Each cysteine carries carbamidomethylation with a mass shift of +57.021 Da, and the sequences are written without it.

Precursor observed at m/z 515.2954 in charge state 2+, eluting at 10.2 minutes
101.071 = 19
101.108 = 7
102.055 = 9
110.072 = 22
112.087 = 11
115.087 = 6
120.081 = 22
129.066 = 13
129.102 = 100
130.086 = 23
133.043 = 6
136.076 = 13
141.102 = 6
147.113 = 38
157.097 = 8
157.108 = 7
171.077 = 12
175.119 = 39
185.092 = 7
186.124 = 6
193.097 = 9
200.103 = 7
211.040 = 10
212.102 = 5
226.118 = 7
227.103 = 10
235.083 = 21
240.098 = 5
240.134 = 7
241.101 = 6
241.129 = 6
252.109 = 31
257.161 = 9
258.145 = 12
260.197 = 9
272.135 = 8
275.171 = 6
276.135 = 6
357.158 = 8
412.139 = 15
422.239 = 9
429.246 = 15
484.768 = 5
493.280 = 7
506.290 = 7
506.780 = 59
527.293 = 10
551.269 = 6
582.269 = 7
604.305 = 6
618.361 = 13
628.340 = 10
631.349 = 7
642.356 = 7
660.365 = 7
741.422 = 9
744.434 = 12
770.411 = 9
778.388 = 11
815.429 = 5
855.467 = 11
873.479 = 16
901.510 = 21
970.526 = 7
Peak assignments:
| m/z | ion |
|---|---|
| 506.78 | parent-NH3^2+ |
| 175.12 | y1 |
| 101.07 | Imm-Q |
| 873.48 | y7 |
| 744.43 | y6 |
| 112.09 | Imm-R-NH3 |
| 855.47 | b7 |
| 527.29 | b4 |
| 628.34 | b5 |
| 102.06 | Imm-E |
| 741.42 | b6 |
| 272.14 | y2-NH3 |
| 506.29 | parent-H2O^2+ |
| 631.35 | y5 |
| 157.11 | y1-H2O |
Sequences that fit:
1. REIQTLNR, probability 99%
Chemical formula: C42H76N16O14
Mass error: +3.5 ppm
Explained intensity: 28%
Precursor neutral mass: 1028.576 Da
Further peaks fit a co-eluting peptide: NHCPVFQK, charge 2, m/z 515.25; its peaks: y1 147.11, b2 252.11, y2 275.17, b3 412.14, y3 422.24, y5 618.36, y6 778.39

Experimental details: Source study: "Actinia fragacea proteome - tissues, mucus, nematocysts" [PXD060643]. The sample derives from Actinia fragacea. Experimental condition: extract: SDT buffer protein extract, trypsin digest. The protein sample was treated with trypsin for digestion. Fragmentation by HCD; spectra measured on Q Exactive HF.